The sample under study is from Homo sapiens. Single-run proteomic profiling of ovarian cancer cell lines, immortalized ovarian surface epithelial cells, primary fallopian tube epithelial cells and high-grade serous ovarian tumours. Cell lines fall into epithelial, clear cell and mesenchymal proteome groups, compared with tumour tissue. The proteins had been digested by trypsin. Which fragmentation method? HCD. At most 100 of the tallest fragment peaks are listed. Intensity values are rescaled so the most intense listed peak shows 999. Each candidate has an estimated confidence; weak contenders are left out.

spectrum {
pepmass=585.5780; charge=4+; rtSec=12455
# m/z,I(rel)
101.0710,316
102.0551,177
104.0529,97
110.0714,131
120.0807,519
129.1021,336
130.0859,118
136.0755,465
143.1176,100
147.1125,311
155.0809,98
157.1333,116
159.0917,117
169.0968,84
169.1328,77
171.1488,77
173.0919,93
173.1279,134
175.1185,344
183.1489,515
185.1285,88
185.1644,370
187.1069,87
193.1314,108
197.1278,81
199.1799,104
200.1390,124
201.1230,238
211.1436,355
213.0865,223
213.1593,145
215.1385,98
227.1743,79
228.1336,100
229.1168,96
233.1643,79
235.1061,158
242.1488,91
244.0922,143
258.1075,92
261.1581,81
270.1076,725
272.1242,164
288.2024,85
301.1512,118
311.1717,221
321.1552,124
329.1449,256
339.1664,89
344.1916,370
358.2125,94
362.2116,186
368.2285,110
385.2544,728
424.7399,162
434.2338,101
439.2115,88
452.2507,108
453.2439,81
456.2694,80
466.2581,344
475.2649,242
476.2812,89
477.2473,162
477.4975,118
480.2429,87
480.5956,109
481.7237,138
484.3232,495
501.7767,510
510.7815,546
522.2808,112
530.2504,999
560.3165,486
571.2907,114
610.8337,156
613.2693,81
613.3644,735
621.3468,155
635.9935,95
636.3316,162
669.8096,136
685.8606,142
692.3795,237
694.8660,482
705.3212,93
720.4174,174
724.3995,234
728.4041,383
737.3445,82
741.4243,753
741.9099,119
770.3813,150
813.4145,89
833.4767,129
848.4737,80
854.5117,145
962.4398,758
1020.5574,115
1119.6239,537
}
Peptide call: LRHDVVQTAVPDGPLQEVPLR
Estimated confidence: 99%
PTMs: none
Precursor mass error: +3.1 ppm
Intensity explained: 45%
Backbone bonds with an ion: 15 of 20
Species: Homo sapiens
Neutral mass: 2338.283 Da
Residues the ladder does not order: L1-D4, P11-G13
Assigned peaks: 175.1185 y1; 288.2024 y2; 385.2544 y3; 193.1314 y3²⁺; 484.3232 y4; 613.3644 y5; 741.4243 y6; 854.5117 y7; 476.2812 y8²⁺; 610.8337 y11²⁺; 522.2808 b4; 621.3468 b5; 720.4174 b6; 848.4737 b7; 424.7399 b7²⁺; 475.2649 b8²⁺; 1020.5574 b9; 510.7815 b9²⁺; 1119.6239 b10; 560.3165 b10²⁺; 694.8660 b13²⁺; 368.2285 y3-NH3; 724.3995 y6-NH3; 362.2116 y6-H2O²⁺; 466.2581 b8-H2O²⁺; 501.7767 b9-H2O²⁺; 685.8606 b13-H2O²⁺; 270.1076 internal PDG; 301.1512 internal QTA; 480.2429 internal PDGPL; 101.0710 Imm-Q; 102.0551 Imm-E; 110.0714 Imm-H